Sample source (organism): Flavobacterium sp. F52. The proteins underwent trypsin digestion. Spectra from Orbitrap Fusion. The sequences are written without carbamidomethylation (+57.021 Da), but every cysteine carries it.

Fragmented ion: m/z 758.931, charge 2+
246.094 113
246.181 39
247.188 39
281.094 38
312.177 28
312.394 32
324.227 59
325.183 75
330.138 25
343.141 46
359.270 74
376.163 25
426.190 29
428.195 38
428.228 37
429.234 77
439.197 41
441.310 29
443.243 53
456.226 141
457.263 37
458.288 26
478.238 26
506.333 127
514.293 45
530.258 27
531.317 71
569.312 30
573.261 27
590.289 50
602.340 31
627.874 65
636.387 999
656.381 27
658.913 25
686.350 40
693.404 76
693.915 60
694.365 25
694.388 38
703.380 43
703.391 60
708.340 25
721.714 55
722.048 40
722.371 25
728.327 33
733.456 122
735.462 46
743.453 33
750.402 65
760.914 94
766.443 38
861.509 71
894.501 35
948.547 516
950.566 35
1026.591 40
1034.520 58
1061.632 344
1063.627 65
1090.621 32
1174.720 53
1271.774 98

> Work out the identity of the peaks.
y2 = 246.181; y3 = 359.270; y4 = 506.333; y6 = 733.456; y7 = 861.509; y8 = 948.547; y9 = 1061.632; y9++ = 531.317; y10 = 1174.720; y11 = 1271.774; y11++ = 636.387; y12++ = 693.404; b2 = 246.094; b3 = 343.141; b4 = 456.226; b5 = 569.312; y11-NH3++ = 627.874; b4-NH3 = 439.197; a4 = 428.228; internal PIL = 324.227; internal SQN = 330.138

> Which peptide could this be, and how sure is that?
* MNPILSQNLFLVK - secure